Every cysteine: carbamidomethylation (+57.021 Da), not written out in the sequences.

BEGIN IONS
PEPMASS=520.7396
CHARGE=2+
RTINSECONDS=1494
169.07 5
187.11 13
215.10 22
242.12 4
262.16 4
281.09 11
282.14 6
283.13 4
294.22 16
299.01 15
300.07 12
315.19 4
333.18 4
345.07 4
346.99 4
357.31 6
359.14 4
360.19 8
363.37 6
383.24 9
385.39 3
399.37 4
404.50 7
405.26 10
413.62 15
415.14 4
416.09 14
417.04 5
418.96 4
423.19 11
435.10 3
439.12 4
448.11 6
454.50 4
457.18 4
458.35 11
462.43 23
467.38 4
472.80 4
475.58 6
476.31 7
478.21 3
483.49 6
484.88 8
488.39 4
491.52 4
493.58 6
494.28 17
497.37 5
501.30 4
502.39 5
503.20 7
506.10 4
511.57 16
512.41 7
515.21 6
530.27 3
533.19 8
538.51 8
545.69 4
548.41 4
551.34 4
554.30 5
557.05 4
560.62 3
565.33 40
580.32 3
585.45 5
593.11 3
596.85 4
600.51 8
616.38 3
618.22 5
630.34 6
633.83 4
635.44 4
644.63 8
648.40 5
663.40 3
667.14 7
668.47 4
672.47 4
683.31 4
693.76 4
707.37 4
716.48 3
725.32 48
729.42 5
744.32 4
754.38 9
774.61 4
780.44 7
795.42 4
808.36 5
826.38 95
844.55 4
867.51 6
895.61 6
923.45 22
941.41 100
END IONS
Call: VDTCAAEFK 99%
Elemental formula: C44H69N11O16S
Error: +0.2 ppm
Cleavages seen: 7 of 8
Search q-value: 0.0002
Precursor neutral mass: 1039.465 Da
Assignments: 294.22 (y2); 423.19 (y3); 494.28 (y4); 565.33 (y5); 725.32 (y6); 826.38 (y7); 413.62 (y7²⁺); 941.41 (y8); 215.10 (b2); 618.22 (b6); 405.26 (y3-H2O); 707.37 (y6-H2O); 808.36 (y7-H2O); 923.45 (y8-H2O); 462.43 (y8-H2O²⁺); 187.11 (a2); 511.57 (precursor-H2O²⁺)

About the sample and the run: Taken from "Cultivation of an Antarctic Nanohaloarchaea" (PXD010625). Sample details: run type: fraction series; organism: Candidatus Nanohaloarchaeum antarcticus with Halorubrum lacusprofundi (enrichment co-culture); material: cells (whole cell protein extract); extract: SDS-PAGE gel slice, in-gel trypsin digest; fraction: gel slice 95-175 kDa. Peptides were produced with trypsin as the protease. The instrument in this experiment was Orbitrap Fusion Lumos. Low-resolution MS/MS; allow 0.5 m/z on fragment masses.